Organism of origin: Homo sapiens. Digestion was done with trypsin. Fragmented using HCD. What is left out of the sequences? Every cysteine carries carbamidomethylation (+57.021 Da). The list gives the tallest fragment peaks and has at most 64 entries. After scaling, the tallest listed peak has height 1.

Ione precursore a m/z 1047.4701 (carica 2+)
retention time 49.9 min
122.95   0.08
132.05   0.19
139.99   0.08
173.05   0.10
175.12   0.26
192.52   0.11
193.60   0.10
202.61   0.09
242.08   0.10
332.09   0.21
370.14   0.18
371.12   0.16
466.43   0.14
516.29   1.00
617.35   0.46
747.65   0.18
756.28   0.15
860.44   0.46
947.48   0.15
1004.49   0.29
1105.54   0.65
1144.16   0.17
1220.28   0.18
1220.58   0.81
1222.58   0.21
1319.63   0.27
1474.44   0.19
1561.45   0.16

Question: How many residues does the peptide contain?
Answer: Length: 19 residues.

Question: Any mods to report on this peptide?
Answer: No, there is none to report.

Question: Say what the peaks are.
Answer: b2 173.05; y1 175.12; y4 516.29; y5 617.35; y7 860.44; y8 947.48; y9 1004.49; y10 1105.54; y11 1220.58; y12 1319.63

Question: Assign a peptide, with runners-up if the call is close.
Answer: DGCEVDVVDTGSGWTPLMR, fairly high

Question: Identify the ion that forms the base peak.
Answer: m/z 516.29 is due to y4, that is, the last 4 residues (PLMR), charge 1+.

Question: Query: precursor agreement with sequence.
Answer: Against the calculated m/z of 1047.4670, the error is +3.0 ppm.

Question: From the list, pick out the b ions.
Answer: b2.